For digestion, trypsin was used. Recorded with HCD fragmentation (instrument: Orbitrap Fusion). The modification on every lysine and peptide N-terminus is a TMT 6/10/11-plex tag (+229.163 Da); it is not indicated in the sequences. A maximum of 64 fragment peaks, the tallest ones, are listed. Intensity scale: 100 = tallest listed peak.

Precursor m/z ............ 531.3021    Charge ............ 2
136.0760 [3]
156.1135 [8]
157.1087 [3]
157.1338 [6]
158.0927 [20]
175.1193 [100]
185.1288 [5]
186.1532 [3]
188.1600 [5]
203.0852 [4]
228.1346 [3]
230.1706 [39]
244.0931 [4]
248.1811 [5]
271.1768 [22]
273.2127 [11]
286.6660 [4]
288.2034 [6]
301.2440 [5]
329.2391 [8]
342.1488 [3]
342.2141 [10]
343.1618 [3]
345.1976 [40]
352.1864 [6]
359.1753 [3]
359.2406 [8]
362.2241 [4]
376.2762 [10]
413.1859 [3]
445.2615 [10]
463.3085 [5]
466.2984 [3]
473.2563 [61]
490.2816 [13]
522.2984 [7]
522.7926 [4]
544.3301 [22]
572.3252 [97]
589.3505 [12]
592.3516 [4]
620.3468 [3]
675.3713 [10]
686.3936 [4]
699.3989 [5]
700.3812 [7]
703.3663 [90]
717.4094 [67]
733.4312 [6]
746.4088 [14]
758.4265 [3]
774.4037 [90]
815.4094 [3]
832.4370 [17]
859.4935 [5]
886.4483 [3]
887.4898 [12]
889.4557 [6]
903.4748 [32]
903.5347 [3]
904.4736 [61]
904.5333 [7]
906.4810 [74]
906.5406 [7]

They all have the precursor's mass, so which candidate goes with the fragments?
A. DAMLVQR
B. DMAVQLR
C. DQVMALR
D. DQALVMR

The answer is C.

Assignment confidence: very strong
Assignments:
* 175.1193 = y1+
* 288.2034 = y2+
* 359.2406 = y3+
* 490.2816 = y4+
* 589.3505 = y5+
* 717.4094 = y6+
* 345.1976 = b1+
* 473.2563 = b2+
* 572.3252 = b3+
* 703.3663 = b4+
* 774.4037 = b5+
* 887.4898 = b6+
* 157.1087 = y1-H2O+
* 158.0927 = y1-NH3+
* 271.1768 = y2-NH3+
* 342.2141 = y3-NH3+
* 286.6660 = y5-NH3++
* 700.3812 = y6-NH3+
* 445.2615 = a2+
* 544.3301 = a3+
* 675.3713 = a4+
* 746.4088 = a5+
* 859.4935 = a6+
* 522.2984 = p-H2O++
* 522.7926 = p-NH3++
* 157.1338 = int AL-CO
* 185.1288 = int AL
* 203.0852 = int MA
* 228.1346 = int QV
* 359.1753 = int QVM
* 230.1706 = intact tag